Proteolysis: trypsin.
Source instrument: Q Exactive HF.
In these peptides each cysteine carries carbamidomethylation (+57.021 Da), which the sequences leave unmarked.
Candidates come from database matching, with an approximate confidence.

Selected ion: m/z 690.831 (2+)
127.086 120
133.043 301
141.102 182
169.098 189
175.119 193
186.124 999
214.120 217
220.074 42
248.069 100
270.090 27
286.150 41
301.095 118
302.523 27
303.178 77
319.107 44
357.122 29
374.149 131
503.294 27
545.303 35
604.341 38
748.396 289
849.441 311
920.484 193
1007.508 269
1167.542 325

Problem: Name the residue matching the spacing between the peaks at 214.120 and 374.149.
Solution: The match is cysteine (C) with carbamidomethylation: gap 160.029, residue mass 160.031.

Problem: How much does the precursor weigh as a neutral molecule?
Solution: 1379.647 Da, obtained as 2 × (m/z − 1.00728).

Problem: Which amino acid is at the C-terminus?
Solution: The residue is arginine (R).

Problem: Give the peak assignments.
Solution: 175.12 is y1 | 303.18 is y2 | 503.29 is y4 | 604.34 is y5 | 748.40 is y7 | 849.44 is y8 | 920.48 is y9 | 1007.51 is y10 | 1167.54 is y11 | 214.12 is b2 | 374.15 is b3 | 286.15 is y2-NH3 | 357.12 is b3-NH3 | 186.12 is a2 | 220.07 is int. CS-CO | 248.07 is int. CS | 301.10 is int. CSA-H2O | 319.11 is int. CSA | 133.04 is C(cam) immonium

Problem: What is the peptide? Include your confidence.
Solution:
1. NVCSATGSTSIQR (confident)

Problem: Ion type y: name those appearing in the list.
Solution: y1, y2, y4, y5, y7, y8, y9, y10 and y11.

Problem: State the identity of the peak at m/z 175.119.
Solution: m/z 175.119, ion y1, the last residue (R), charge 1+.